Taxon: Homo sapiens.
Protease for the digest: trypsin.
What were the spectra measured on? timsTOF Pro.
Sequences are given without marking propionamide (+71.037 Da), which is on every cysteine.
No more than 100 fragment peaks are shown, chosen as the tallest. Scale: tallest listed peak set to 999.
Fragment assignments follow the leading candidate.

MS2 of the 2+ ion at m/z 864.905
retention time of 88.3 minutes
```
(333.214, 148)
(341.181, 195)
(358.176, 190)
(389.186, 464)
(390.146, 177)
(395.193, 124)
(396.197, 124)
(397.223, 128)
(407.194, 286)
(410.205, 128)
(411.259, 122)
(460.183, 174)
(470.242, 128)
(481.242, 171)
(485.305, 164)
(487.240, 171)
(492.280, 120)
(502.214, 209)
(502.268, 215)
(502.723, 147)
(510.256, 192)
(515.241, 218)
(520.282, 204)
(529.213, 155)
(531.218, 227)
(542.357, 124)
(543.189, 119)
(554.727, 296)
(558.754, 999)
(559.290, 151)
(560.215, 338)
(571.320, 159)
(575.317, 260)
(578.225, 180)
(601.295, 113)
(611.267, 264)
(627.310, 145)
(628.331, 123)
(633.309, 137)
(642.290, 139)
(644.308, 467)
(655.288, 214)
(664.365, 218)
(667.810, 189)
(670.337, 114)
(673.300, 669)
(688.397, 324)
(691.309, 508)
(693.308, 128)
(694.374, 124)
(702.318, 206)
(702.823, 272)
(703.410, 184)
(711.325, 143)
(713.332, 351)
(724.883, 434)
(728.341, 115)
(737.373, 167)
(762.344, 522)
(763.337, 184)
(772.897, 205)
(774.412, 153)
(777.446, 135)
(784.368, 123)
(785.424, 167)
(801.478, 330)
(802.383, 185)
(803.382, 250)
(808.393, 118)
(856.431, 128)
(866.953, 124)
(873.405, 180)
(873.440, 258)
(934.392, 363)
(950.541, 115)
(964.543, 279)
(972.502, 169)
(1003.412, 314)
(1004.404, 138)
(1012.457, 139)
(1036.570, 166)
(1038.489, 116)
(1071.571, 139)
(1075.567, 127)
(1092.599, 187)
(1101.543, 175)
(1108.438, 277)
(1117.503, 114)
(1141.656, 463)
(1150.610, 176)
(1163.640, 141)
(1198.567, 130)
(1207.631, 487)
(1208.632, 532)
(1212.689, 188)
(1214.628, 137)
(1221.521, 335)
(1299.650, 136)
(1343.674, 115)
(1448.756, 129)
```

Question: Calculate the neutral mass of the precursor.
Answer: Multiplying (m/z − 1.00728) by 2 gives a neutral mass of 1727.795 Da.

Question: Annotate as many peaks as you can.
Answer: 395.193 is y4, 1038.489 is y10, 390.146 is b3 +NQM[+15.9949], 578.225 is b5 +ST, 691.309 is b6 +I, 762.344 is b7 +A, 934.392 is b9 +GD, 1108.438 is b10 +C, 1221.521 is b11 +L, 560.215 is b5-H2O, 627.310 is b6-CH4SO, 673.300 is b6-H2O

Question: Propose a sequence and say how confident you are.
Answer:
  NQM[+15.9949]STIAGDCLLSAAF: high, 99%